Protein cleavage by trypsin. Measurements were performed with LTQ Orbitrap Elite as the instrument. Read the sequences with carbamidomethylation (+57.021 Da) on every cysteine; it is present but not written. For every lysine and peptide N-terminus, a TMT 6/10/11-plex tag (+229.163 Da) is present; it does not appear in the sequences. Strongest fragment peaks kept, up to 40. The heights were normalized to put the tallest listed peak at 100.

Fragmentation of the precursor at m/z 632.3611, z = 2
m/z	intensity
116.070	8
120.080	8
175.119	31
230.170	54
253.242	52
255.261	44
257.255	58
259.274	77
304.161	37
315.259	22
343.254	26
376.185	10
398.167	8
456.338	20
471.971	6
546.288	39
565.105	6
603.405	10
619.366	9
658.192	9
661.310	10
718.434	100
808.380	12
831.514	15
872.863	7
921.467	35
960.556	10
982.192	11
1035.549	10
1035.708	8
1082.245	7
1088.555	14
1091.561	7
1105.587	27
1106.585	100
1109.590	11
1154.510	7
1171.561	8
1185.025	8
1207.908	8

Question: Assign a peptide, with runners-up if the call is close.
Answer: LLFDIEER
Confidence: high

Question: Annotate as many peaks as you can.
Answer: imm. F (120.080), y1 (175.119), whole tag (230.170), y2 (304.161), a1 (315.259), b1 (343.254), internal LFD (376.185), b2 (456.338), y4 (546.288), b3 (603.405), y5 (661.310), b4 (718.434), y6 (808.380), b5 (831.514), y7 (921.467), b6 (960.556)

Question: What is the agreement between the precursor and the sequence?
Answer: The expected m/z is 632.3609, making the error +0.2 ppm.

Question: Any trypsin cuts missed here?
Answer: The peptide contains none.

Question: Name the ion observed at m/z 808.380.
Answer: The signal at m/z 808.380 corresponds to y6, namely the last 6 residues (FDIEER), charge 1+.

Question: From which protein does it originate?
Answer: Myosin I (MGAL_10B086780, A0A8B6BF42), residues 698 to 705.